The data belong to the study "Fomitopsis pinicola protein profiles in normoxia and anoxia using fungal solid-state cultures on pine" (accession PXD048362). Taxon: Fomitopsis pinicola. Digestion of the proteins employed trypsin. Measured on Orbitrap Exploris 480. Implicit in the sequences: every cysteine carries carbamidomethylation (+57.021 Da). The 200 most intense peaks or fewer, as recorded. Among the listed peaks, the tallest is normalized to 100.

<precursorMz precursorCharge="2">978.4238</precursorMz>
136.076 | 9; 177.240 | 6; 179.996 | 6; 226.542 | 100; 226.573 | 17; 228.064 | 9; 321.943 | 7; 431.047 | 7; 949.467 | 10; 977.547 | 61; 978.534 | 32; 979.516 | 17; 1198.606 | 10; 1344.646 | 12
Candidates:
1. M(ox)GDEYFTFLTECTTPK 60%
Neutral mass: 1954.833 Da
Fragment ions:
1344.646,y11
949.467,y8
136.076,Y immonium